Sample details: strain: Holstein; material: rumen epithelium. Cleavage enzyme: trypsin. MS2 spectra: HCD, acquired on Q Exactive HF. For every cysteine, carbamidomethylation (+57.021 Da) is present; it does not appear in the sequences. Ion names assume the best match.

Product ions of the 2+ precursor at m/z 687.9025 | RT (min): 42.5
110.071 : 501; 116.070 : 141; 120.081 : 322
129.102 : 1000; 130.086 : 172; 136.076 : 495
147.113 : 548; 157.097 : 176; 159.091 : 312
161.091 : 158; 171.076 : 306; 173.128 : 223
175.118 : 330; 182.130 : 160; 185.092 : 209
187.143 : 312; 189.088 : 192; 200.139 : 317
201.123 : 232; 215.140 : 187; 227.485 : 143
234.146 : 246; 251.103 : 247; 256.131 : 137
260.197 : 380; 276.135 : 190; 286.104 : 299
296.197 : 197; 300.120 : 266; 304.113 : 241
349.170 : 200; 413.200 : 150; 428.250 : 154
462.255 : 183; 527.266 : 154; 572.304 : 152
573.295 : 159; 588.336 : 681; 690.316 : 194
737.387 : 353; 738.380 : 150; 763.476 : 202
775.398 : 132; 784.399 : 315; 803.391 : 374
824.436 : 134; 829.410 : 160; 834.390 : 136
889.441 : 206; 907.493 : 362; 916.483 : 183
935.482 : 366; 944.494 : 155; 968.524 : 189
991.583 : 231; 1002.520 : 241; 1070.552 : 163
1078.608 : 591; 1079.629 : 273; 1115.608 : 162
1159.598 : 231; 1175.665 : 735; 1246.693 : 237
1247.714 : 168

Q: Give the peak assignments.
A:
y(1)+	147.11
y(2)+	260.20
y(6)+	763.48
y(8)+	991.58
y(9)+	1078.61
y(10)+	1175.67
y(10)++	588.34
y(11)+	1246.69
b(2)+	200.14
b(7)+	775.40
b(8)+	889.44
b(9)+	1002.52
b(10)+	1115.61
y(1)-H2O+	129.10
y(1)-NH3+	130.09
b(2)-H2O+	182.13
int APS	256.13
int PSD	300.12
int PSDL	413.20
imm Y	136.08

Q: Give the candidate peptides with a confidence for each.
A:
- KAPSDLYNIILK (high)

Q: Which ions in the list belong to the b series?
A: b2, b7, b8, b9 and b10.